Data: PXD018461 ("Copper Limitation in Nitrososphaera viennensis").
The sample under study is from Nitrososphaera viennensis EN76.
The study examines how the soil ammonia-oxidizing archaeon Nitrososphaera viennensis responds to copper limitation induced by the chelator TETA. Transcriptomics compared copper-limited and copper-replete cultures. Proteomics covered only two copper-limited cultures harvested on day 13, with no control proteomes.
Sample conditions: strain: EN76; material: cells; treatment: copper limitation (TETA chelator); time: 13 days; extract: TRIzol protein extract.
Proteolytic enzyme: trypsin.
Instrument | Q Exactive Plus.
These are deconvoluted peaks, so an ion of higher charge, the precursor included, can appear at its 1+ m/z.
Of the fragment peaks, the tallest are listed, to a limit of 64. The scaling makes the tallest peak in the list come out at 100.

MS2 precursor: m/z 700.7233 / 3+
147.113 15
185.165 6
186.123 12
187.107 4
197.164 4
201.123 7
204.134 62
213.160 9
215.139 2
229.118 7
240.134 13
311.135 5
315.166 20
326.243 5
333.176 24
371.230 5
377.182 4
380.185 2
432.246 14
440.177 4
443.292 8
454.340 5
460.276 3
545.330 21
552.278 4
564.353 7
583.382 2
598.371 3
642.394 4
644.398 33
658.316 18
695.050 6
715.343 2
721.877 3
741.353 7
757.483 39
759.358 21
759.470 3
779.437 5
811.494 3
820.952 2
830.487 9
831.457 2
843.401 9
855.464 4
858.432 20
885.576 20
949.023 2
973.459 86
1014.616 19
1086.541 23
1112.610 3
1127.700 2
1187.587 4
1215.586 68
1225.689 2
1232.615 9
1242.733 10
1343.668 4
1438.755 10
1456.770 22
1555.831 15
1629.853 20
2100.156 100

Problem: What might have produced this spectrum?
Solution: GVRESETVDLEKLVLVEGK
How sure: very strong
Alternatives: -

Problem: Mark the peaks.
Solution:
147.113  y1
185.165  int LV-CO
186.123  y2-H2O
187.107  y2-NH3
201.123  int TV
204.134  y2
213.160  int LV
229.118  int DL
315.166  y3-H2O
326.243  int LVL
333.176  y3
371.230  int LEK
380.185  b7++
432.246  y4
443.292  y8++
454.340  int KLVL
545.330  y5
564.353  y10++
644.398  y6
658.316  b6
695.050  prec-NH3+++
741.353  b7-H2O
757.483  y7
759.358  b7
820.952  y15-H2O++
858.432  b8
885.576  y8
949.023  b17++
973.459  b9
1014.616  y9
1086.541  b10
1127.700  y10
1187.587  a11
1215.586  b11
1242.733  y11
1343.668  b12
1438.755  b13-H2O
1456.770  b13
1555.831  b14
2100.156  prec

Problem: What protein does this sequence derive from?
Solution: Exosome complex component Rrp42 (ecx2, A0A060HBQ2), residues 117 to 135.

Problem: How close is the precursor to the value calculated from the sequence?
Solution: The theoretical m/z is 700.7231, which gives an error of +0.3 ppm.

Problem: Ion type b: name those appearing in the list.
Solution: b6, b7, b8, b9, b10, b11, b12, b13, b14 and b17.